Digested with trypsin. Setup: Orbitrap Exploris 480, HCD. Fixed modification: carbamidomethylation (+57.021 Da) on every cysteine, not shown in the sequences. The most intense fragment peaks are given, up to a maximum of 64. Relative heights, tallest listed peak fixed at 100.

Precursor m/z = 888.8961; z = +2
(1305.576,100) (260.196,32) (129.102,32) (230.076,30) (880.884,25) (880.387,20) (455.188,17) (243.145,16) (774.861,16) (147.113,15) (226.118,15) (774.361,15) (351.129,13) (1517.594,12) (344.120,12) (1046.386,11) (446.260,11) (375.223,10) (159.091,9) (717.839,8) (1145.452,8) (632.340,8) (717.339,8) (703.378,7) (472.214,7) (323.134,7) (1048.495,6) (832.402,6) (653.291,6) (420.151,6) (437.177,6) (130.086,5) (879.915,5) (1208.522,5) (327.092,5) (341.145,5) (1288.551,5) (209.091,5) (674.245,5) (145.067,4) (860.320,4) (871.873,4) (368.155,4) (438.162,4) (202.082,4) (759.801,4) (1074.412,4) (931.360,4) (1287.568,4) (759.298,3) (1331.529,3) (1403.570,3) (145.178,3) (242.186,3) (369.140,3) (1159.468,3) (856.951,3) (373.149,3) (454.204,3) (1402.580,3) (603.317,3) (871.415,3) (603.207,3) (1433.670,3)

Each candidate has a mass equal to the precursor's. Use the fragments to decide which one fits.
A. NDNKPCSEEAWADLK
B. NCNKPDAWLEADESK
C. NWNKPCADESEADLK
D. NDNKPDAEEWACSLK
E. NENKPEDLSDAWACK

A, sequence NDNKPCSEEAWADLK. Per candidate, the matched b and y ions number 21 for A, 2 for B, 8 for C, 13 for D and 1 for E.

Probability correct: 99%
Matched peaks:
129.102 → y1-H2O
130.086 → y1-NH3
147.113 → y1
159.091 → immonium W
202.082 → a2
230.076 → b2
242.186 → y2-H2O
243.145 → int(NK)
260.196 → y2
327.092 → b3-NH3
344.120 → b3
373.149 → int(WAD)
375.223 → y3
446.260 → y4
454.204 → b4-H2O
455.188 → b4-NH3
472.214 → b4
603.207 → int(PCSEE)
632.340 → y5
653.291 → y11++
674.245 → int(PCSEEA)
703.378 → y6
717.339 → y12++
717.839 → y12++ 13C
759.298 → b13++
759.801 → b13++ 13C
774.361 → y13++
774.861 → y13++ 13C
880.387 → precursor-NH3++
880.884 → precursor-NH3++ 13C
1048.495 → y9
1074.412 → b9
1145.452 → b10
1208.522 → y10
1287.568 → y11-H2O
1288.551 → y11-NH3
1305.576 → y11
1331.529 → b11
1433.670 → y12
1517.594 → b13